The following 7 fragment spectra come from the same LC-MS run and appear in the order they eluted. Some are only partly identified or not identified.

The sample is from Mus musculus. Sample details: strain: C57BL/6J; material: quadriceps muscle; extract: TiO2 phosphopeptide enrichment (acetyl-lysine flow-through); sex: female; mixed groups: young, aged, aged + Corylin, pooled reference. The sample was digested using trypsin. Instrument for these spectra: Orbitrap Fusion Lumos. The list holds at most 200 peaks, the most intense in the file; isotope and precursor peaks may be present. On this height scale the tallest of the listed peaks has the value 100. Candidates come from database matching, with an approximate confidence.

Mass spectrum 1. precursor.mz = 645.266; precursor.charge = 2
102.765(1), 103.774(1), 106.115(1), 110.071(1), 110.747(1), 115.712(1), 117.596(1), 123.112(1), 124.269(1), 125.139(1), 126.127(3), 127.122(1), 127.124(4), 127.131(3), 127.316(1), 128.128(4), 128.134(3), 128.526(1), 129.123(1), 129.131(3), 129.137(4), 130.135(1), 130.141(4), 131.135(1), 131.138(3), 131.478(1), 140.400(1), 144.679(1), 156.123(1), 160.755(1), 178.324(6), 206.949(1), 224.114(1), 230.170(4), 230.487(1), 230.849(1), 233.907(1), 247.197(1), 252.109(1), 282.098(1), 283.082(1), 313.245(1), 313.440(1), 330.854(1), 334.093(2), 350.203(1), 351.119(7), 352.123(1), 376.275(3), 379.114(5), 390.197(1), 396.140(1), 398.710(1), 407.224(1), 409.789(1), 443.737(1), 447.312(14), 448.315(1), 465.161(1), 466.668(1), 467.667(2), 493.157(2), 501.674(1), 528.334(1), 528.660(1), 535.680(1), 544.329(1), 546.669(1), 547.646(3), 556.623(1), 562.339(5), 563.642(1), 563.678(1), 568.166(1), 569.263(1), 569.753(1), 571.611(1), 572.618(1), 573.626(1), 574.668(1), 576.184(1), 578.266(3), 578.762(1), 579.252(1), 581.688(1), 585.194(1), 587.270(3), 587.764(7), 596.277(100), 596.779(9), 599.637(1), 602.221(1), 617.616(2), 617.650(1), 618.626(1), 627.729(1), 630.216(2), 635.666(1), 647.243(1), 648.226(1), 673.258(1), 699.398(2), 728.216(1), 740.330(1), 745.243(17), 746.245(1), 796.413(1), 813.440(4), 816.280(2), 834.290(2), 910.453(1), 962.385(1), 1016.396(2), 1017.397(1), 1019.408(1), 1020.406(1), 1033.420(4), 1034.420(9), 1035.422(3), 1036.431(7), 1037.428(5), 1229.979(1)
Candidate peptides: no reliable match

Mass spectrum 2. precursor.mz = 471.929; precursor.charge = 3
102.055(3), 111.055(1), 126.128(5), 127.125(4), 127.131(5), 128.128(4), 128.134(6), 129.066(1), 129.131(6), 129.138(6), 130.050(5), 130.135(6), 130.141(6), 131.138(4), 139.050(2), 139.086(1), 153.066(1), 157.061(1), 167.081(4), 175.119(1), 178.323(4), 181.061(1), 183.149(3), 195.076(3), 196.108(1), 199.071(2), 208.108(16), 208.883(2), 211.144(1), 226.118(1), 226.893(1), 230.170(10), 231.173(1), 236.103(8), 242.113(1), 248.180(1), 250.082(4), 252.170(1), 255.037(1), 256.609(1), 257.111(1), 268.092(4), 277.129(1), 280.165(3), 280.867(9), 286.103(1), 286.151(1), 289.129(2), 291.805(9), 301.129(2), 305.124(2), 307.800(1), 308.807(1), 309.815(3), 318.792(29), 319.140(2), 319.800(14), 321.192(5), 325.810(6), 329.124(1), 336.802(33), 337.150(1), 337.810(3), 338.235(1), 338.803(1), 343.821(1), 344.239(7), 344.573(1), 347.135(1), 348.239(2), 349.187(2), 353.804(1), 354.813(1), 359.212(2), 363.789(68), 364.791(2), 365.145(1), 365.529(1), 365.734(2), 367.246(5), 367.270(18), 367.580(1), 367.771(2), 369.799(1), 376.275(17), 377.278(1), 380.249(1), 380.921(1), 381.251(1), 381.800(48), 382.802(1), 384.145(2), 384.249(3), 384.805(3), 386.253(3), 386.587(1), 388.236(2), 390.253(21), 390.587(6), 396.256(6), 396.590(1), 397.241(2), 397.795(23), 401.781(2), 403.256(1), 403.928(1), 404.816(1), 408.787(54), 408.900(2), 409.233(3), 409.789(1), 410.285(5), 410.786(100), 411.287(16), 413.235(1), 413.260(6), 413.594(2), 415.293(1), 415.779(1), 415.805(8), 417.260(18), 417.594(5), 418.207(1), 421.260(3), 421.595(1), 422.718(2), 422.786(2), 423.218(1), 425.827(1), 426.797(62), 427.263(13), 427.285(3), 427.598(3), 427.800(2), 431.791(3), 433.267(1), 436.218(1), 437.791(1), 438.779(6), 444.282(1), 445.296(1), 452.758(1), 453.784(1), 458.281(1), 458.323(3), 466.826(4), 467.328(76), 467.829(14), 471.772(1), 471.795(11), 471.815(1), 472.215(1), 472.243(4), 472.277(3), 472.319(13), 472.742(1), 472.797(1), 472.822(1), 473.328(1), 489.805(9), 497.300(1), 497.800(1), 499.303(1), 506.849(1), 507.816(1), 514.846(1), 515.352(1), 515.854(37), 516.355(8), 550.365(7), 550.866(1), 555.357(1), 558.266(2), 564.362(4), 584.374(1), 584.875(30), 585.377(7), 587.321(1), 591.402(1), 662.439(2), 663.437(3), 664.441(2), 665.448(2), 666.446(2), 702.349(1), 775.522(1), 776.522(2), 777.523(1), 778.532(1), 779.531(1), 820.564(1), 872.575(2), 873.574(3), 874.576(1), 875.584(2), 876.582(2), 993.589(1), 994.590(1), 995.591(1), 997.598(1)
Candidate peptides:
  [Acetyl]-SSS[Phospho]PLSK[TMT6plex]K[TMT6plex] 80%
Peak assignments: 410.79 [y3++] | 467.33 [y4++] | 515.85 [y5++] | 367.27 [y2++] | 376.28 [y1] | 411.29 [y3++ isotope] | 467.83 [y4++ isotope] | 230.17 [intact tag] | 516.36 [y5++ isotope] | 550.37 [y6-H3PO4++] | 344.24 [y5+++] | 128.13 [reporter] | 130.14 [reporter] | 129.13 [reporter] | 130.14 [reporter] | 129.14 [reporter] | 127.13 [reporter] | 126.13 [reporter] | 131.14 [reporter] | 127.13 [reporter] | 128.13 [reporter] | 102.06 [a1] | 458.32 [y4-H2O++] | 367.77 [y2++ isotope] | 199.07 [b2-H2O] | 401.78 [y3-H2O++] | 550.87 [y6-H3PO4++ isotope] | 344.57 [y5+++ isotope] | 377.28 [y1 isotope] | 506.85 [y5-H2O++] | 820.56 [y3] | 286.10 [b3-H3PO4] | 231.17 [intact tag isotope]

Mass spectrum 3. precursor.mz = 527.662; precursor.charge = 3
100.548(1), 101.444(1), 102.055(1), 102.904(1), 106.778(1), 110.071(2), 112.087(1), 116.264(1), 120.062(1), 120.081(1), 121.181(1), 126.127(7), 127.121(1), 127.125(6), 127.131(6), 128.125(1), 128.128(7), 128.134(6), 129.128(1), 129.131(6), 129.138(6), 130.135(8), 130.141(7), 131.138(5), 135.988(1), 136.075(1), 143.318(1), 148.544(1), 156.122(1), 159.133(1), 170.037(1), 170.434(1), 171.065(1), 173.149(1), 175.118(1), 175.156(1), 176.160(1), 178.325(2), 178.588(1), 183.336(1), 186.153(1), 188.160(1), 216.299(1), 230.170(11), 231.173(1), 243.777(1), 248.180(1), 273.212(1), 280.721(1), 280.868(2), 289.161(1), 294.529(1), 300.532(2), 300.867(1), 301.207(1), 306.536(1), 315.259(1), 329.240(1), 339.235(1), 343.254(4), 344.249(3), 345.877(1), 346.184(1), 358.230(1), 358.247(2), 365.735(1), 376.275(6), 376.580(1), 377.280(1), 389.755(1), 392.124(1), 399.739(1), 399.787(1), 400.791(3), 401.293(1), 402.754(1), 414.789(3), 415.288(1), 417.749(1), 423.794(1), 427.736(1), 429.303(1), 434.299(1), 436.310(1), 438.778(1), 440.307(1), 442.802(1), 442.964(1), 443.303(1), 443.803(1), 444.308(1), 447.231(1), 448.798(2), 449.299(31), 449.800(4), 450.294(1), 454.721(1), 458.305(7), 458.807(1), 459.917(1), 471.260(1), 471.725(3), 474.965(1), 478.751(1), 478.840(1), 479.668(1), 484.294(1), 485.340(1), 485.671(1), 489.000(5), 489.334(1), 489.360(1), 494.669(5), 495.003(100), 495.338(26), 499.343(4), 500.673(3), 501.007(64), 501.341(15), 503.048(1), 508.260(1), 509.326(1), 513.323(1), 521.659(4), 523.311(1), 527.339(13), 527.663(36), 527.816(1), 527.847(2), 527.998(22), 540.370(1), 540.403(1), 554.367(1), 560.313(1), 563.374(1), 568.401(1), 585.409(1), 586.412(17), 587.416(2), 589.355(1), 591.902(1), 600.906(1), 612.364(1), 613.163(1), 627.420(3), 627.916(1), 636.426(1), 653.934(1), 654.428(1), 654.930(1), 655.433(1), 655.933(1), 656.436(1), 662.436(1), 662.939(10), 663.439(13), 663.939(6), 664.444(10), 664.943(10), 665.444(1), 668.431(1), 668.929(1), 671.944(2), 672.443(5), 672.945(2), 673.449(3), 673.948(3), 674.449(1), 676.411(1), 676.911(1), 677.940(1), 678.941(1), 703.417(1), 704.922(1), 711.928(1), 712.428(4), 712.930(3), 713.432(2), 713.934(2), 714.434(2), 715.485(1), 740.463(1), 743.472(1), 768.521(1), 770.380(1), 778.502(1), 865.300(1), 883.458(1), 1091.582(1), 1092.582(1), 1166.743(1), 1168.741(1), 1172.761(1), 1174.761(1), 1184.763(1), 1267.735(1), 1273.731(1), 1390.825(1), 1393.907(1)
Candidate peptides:
  [TMT6plex]-AGK[TMT6plex]LS[Phospho]PLK[TMT6plex] 60%
Peak assignments: 495.00 [p-H3PO4+++] | 527.66 [p+++] | 449.30 [b5-H3PO4++] | 495.34 [p-H3PO4+++ isotope] | 528.00 [p+++ isotope] | 586.41 [y3] | 230.17 [intact tag] | 130.14 [reporter] | 130.14 [reporter] | 128.13 [reporter] | 126.13 [reporter] | 127.13 [reporter] | 376.28 [y1] | 129.13 [reporter] | 127.13 [reporter] | 128.13 [reporter] | 129.14 [reporter] | 131.14 [reporter] | 449.80 [b5-H3PO4++ isotope] | 521.66 [p-H2O+++] | 414.79 [b4++] | 358.25 [b3++] | 587.42 [y3 isotope] | 591.90 [y7-H3PO4++] | 301.21 [b1] | 273.21 [a1] | 489.36 [y2] | 554.37 [b7-H3PO4++] | 231.17 [intact tag isotope] | 568.40 [y3-H2O] | 768.52 [y5-H3PO4] | 377.28 [y1 isotope] | 358.23 [b2] | 129.13 [reporter] | 415.29 [internal GK[TMT6plex]] | 715.49 [b3] | 128.13 [reporter] | 127.12 [reporter]

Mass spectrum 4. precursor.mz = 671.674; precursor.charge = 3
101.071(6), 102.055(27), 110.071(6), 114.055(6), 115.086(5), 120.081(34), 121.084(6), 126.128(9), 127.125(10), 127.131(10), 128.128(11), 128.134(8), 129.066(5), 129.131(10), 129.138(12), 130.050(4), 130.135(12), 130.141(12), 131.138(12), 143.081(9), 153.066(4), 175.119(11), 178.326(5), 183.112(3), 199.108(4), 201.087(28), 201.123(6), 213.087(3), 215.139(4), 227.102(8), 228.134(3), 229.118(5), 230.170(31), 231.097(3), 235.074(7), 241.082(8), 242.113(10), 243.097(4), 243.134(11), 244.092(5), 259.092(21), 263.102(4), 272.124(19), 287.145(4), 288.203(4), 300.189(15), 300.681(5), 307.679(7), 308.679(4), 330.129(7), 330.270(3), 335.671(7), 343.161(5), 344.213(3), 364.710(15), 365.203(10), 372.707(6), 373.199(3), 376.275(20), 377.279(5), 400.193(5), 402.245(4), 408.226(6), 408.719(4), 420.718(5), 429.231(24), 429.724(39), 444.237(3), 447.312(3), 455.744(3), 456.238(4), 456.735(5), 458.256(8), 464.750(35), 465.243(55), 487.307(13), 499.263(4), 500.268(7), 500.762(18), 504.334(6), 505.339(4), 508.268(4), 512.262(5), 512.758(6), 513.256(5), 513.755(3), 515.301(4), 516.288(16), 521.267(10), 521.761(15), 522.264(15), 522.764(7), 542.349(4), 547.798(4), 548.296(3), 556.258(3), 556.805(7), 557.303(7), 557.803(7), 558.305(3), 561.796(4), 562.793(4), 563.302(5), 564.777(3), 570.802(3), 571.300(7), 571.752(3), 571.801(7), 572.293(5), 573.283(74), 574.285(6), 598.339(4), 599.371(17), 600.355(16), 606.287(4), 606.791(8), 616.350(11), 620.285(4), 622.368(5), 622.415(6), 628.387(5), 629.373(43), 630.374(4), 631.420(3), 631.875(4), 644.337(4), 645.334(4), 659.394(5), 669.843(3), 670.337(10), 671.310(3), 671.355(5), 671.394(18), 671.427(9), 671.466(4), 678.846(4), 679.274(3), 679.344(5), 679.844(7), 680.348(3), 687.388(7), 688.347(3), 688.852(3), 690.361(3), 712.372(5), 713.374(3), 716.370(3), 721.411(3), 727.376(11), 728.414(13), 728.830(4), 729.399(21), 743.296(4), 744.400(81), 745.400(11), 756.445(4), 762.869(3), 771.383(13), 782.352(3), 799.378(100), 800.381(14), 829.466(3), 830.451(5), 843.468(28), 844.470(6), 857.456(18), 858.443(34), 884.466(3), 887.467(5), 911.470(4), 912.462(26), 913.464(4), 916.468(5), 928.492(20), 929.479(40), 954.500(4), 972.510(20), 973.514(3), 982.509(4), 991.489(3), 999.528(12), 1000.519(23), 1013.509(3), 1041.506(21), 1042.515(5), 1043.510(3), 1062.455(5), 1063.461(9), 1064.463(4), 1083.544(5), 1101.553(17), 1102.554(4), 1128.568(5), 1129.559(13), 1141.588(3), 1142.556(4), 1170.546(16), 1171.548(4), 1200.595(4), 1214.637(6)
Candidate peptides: unassigned
A peptide near this m/z would explain some peaks: [TMT6plex]-NNDPELEEVNLNNIR/3 at m/z 671.35, with 175.12 [y1] | 288.20 [y2] | 402.25 [y3] | 458.26 [b2] | 516.29 [y4] | 573.28 [b3] | 629.37 [y5] | 670.34 [b4] | 799.38 [b5] | 912.46 [b6] | 1041.51 [b7] | 1170.55 [b8]

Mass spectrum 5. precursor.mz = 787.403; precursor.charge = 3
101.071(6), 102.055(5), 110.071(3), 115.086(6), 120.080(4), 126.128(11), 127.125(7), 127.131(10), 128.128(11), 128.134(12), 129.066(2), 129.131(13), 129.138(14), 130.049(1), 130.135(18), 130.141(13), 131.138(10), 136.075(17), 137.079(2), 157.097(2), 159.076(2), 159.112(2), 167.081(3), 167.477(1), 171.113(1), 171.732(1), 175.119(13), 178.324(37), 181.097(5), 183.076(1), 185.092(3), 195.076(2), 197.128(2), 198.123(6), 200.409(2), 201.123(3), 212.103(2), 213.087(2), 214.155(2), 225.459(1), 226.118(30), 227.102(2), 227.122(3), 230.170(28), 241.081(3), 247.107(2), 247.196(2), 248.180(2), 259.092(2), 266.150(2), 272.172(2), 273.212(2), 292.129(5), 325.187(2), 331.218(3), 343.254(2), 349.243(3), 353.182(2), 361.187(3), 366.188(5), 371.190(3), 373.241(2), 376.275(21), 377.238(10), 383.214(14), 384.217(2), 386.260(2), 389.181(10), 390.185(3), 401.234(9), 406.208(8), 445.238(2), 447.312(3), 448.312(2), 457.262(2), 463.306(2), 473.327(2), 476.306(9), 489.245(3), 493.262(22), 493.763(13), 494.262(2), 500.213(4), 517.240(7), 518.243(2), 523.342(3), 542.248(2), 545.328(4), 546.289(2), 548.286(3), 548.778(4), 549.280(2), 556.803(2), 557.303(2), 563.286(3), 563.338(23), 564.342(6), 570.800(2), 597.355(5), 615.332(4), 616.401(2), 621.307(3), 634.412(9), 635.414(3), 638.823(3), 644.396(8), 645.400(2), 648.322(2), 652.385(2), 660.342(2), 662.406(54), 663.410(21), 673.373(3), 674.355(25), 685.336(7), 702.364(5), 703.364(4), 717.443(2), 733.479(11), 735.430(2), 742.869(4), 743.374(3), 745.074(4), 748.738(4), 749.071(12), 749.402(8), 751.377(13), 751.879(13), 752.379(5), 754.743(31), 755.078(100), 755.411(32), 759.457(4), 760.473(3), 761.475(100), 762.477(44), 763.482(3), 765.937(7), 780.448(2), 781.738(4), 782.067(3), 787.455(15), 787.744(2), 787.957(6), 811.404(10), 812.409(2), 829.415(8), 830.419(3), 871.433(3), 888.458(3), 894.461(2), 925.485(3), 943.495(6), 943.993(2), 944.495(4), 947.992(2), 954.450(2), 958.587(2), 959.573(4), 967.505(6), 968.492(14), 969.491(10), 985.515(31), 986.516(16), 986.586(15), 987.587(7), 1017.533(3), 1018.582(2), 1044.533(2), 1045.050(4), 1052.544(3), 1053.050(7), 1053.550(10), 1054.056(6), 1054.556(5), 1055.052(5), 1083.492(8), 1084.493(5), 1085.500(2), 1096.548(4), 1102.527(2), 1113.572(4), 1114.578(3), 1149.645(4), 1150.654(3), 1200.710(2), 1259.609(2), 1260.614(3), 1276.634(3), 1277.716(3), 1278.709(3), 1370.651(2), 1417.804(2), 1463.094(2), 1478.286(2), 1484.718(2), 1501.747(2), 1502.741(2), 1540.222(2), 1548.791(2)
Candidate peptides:
  [TMT6plex]-FVSVVPQYQPSVSSAGS[Phospho]RR 50%
  [TMT6plex]-FVSVVPQYQPSVSS[Phospho]AGSRR 35%
  [TMT6plex]-FVSVVPQYQPSVS[Phospho]SAGSRR 10%
Source protein: Raftlin (Rftn1, Q6A0D4)
Organism: Mus musculus
Peak assignments, assuming the first: 761.48 [b5] | 662.41 [b4] | 762.48 [b5 isotope] | 985.52 [y10-H3PO4] | 754.74 [p-H3PO4+++] | 226.12 [internal PQ] | 230.17 [intact tag] | 563.34 [b3] | 493.26 [y10-H3PO4++] | 663.41 [b4 isotope] | 130.14 [reporter] | 136.08 [imm. Y] | 986.52 [y10-H3PO4 isotope] | 986.59 [b7] | 129.14 [reporter] | 751.38 [y14-H3PO4++] | 493.76 [y10-H3PO4++ isotope] | 751.88 [y14-H3PO4++ isotope] | 130.14 [reporter] | 175.12 [y1] | 129.13 [reporter] | 128.13 [reporter] | 128.13 [reporter] | 126.13 [reporter] | 733.48 [a5] | 131.14 [reporter] | 127.13 [reporter] | 389.18 [internal PQY] | 377.24 [b1] | 476.31 [b2] | 634.41 [a4] | 644.40 [b4-H2O] | 1083.49 [y10] | 127.13 [reporter] | 517.24 [internal PQYQ] | 987.59 [b7 isotope] | 943.50 [y18-H3PO4++] | 101.07 [imm. Q] | 564.34 [b3 isotope] | 198.12 [internal PQ-CO] | 752.38 [y14-H3PO4++ 2nd isotope] | 292.13 [internal QY] | 1084.49 [y10 isotope] | 702.36 [y7-H3PO4] | 944.50 [y18-H3PO4++ 2nd isotope] | 545.33 [b3-H2O] | 1149.65 [b8] | 120.08 [imm. F] | 1113.57 [y11-H3PO4] | 615.33 [y6-H3PO4] | 703.36 [y7-H3PO4 isotope] | 1276.63 [y12-H3PO4] | 331.22 [y2] | 763.48 [b5 2nd isotope] | 227.12 [internal PQ isotope] | 1150.65 [b8 isotope] | 349.24 [a1] | 1277.72 [b9] | 888.46 [y9-H3PO4] | 1278.71 [b9 isotope] | 635.41 [a4 isotope] | 167.08 [internal PS-H2O] | 390.19 [internal PQY isotope] | 185.09 [internal PS] | 1114.58 [y11-H3PO4 isotope] | 371.19 [internal PSVS] | 638.82 [y12-H3PO4++] | 943.99 [y18-H3PO4++ isotope] | 129.07 [internal AG] | 518.24 [internal PQYQ isotope] | 1501.75 [y14-H3PO4] | 157.10 [internal PS-CO] | 494.26 [y10-H3PO4++ 2nd isotope] | 958.59 [a7] | 325.19 [internal VPQ] | 645.40 [b4-H2O isotope] | 1502.74 [y14-H3PO4 isotope] | 542.25 [y10++] | 197.13 [internal VP] | 1085.50 [y10 2nd isotope] | 457.26 [y4-H3PO4] | 137.08 [imm. Y isotope] | 159.08 [internal SA]

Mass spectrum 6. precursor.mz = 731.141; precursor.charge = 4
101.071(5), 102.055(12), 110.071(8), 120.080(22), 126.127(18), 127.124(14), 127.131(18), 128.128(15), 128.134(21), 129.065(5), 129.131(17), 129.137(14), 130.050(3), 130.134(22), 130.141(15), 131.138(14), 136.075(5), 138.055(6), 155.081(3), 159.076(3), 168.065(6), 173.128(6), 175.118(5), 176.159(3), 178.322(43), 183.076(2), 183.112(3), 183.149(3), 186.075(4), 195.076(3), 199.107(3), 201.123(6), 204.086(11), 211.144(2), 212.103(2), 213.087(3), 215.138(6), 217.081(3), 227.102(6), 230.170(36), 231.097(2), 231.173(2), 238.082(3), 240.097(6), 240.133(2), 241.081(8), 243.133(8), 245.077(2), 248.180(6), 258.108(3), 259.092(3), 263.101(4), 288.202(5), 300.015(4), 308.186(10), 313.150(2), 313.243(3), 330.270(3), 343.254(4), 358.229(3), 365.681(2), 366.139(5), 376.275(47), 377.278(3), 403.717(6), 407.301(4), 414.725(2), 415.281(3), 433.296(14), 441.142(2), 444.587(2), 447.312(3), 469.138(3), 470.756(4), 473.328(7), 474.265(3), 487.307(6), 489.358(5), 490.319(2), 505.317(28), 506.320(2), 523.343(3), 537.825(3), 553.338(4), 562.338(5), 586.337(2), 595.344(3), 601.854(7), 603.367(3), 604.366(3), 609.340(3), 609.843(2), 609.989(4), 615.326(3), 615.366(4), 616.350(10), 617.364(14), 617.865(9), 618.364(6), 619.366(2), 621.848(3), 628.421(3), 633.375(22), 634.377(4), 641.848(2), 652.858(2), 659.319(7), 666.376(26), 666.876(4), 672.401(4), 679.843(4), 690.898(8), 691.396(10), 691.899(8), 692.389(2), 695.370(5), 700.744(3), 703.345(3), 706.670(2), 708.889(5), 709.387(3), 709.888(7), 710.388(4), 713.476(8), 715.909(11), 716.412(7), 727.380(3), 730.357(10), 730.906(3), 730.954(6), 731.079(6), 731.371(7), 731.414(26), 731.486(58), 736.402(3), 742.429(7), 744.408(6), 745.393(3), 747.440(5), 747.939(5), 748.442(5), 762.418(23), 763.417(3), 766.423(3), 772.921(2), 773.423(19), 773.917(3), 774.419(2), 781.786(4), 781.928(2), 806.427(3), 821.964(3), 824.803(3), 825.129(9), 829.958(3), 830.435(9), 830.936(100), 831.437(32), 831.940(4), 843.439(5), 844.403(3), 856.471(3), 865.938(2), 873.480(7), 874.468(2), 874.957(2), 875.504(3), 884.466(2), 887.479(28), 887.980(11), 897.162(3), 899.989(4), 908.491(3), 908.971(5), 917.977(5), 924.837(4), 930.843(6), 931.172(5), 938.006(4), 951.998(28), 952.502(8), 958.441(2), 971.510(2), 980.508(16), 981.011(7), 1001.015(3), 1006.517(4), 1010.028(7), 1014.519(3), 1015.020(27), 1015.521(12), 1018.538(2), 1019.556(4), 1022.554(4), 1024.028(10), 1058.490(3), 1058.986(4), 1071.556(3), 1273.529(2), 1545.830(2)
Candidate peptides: unknown

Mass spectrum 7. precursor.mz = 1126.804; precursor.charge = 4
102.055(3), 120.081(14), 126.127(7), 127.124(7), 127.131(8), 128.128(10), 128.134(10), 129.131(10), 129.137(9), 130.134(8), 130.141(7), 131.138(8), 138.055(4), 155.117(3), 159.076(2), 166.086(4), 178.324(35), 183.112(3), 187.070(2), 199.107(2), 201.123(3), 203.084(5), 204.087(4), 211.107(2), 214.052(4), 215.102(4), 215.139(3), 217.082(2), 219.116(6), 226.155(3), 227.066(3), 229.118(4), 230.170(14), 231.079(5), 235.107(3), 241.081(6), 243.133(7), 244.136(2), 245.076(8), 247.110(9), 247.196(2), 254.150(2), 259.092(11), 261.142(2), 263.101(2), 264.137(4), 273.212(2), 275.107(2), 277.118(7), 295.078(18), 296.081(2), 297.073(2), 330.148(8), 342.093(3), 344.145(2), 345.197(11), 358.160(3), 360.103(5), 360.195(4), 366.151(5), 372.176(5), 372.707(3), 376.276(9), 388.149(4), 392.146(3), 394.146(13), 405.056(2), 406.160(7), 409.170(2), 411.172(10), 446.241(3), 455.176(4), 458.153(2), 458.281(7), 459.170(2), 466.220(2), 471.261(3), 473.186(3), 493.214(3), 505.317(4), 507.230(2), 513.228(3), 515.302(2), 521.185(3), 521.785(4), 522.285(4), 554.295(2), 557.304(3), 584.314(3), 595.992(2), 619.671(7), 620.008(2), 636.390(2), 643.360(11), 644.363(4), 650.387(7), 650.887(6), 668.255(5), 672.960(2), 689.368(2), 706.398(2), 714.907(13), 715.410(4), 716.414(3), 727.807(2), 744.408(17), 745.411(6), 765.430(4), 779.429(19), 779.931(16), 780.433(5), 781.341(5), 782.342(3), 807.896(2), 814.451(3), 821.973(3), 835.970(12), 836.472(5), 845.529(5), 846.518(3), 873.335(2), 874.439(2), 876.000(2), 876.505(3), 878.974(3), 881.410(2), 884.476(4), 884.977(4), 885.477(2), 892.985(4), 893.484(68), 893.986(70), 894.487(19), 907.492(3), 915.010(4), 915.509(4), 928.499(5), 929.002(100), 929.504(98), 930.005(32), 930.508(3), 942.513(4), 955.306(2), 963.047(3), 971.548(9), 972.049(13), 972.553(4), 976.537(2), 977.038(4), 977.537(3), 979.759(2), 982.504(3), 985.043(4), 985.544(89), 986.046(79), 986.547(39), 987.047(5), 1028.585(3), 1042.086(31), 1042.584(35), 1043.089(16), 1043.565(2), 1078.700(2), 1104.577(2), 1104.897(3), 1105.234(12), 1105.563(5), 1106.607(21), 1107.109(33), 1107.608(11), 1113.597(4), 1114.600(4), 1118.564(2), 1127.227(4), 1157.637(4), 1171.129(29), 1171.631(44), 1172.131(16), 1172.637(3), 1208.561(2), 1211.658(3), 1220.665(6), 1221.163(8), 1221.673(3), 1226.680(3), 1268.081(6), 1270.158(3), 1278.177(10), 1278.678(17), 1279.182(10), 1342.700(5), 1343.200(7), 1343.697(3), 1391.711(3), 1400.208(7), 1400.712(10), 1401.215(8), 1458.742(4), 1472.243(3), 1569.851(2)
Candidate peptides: no reliable match